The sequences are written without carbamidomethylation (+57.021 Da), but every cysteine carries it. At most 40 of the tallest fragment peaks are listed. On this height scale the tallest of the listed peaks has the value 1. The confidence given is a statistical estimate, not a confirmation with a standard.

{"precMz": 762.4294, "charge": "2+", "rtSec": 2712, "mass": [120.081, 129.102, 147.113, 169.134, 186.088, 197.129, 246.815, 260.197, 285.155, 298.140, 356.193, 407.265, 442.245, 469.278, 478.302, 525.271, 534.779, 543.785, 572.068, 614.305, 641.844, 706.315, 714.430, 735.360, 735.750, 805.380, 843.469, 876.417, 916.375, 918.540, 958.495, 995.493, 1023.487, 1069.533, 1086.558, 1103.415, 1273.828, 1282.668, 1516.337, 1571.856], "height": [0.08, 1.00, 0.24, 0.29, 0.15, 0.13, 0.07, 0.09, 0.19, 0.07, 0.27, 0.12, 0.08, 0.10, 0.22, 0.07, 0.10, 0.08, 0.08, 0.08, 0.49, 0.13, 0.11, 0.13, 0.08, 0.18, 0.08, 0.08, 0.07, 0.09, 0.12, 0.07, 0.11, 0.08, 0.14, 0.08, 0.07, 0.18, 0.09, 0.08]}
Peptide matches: {"LKPVQDEHVAFIK": "very high, 99%"}
Calculated mass: 1522.8508 Da
Cleavages seen: 9 of 12
Protein match: Carboxypeptidase B (CPB1, A0A671XNG6)
Protein positions: 29-41
Taxon: Sparus aurata
Residues whose order the peaks leave open: L1-K2, P3-V4, H8-V9
Ions assigned: 129.102 [y1-H2O], 641.844 [y11^2], 147.113 [y1], 478.302 [y4], 1282.668 [y11], 1086.558 [y9], 706.315 [internal PVQDEH], 407.265 [y3], 958.495 [y8], 714.430 [y6], 534.779 [y9-H2O^2], 260.197 [y2], 543.785 [y9^2], 843.469 [y7], 1069.533 [y9-NH3], 120.081 [F immonium]

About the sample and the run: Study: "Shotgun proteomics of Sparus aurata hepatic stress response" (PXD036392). Source species: Sparus aurata. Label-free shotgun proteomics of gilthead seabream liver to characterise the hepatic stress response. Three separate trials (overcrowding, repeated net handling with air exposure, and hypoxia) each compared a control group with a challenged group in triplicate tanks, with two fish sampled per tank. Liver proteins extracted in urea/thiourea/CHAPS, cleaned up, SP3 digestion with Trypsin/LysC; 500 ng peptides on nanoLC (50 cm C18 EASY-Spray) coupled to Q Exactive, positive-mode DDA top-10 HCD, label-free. Experimental condition: material: liver; trial: overcrowding; time: 54 days. The peptides result from digestion with trypsin. Run on Q Exactive.